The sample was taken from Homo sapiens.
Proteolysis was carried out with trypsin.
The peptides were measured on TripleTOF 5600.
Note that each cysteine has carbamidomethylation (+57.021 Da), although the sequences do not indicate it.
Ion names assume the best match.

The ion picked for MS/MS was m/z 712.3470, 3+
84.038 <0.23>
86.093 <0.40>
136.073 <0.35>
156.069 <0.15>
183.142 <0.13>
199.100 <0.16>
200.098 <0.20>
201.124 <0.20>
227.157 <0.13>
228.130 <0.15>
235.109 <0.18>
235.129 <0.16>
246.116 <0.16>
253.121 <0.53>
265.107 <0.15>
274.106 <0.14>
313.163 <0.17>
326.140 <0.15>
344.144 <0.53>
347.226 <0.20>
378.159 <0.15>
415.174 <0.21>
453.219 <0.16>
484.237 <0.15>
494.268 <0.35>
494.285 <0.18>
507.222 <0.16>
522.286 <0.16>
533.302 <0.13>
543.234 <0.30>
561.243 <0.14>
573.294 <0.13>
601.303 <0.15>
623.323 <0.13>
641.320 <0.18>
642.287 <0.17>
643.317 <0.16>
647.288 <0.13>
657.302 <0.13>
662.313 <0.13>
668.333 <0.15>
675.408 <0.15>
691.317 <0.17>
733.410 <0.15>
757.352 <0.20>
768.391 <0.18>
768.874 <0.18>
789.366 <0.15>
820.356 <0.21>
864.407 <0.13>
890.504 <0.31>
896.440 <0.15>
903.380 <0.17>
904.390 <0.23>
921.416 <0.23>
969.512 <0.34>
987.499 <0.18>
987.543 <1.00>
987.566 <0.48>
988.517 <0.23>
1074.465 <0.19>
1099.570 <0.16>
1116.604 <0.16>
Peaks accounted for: {"Imm-Y": 136.073, "b3-18": 326.140, "b3": 344.144, "y3": 347.226, "b4": 415.174, "y9^2": 494.285, "b5": 543.234, "int PSQNTI": 641.320, "y6": 675.408, "y8": 890.504, "b8-17": 903.380, "y9": 987.543, "y10-17": 1099.570, "y10": 1116.604}
Peptide: DDIAQVDYVEPSQNTISLK
Probability correct: 0.90
PTMs: none | Calculated monoisotopic mass: 2134.0430 Da | Error: -11.1 ppm | Intensity explained: 30% | Protein's organism: Homo sapiens | Order taken from the database: D1-I3, V6-V9, S12-Q13, N14-I16, S17-K19